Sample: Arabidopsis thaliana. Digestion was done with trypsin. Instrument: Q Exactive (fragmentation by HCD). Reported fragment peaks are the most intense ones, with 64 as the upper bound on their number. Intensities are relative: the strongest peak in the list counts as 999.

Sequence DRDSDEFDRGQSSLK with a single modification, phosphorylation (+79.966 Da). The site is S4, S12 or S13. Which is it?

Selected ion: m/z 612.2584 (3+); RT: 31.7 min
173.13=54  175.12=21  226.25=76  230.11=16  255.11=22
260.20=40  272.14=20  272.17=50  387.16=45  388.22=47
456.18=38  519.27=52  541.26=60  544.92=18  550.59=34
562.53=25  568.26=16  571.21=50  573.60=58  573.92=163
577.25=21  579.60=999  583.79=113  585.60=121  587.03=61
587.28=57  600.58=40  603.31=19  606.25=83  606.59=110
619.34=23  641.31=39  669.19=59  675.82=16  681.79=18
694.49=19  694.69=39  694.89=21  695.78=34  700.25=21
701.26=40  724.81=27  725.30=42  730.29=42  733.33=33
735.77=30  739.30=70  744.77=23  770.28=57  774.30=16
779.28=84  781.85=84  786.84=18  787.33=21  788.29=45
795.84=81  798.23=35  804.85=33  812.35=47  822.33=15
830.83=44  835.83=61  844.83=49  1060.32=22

Take y9++ at 519.27, y10++ at 583.79 and b5+ at 669.19: this evidence fits S4 and not S12. On the basis of y9++ at 519.27, y10++ at 583.79 and b5+ at 669.19, the site that fits is S4, not S13. The site of modification is S4; the peptide is DRDS[Phospho]DEFDRGQSSLK.

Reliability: 0.99
Assignments:
parent-H3PO4+++	579.60
y10++	583.79
parent-NH3+++	606.59
b13-H2O++	779.28
parent-H2O+++	606.25
b14-H3PO4++	795.84
b13-H3PO4++	739.30
b14-H2O++	835.83
b5+	669.19
y9++	519.27
b5-H3PO4+	571.21
b14++	844.83
y7++	388.22
b13++	788.29
b3+	387.16
b11++	701.26
y2+	260.20
y11++	641.31
b4-H3PO4+	456.18
b6+	798.23
b12-H3PO4++	695.78
y13-H3PO4++	733.33
b12-H2O++	735.77
y12++	724.81
y6+	619.34
b12++	744.77
b8+	1060.32
b2-NH3+	255.11
b6-H3PO4+	700.25
b2+	272.14
y12-H3PO4++	675.82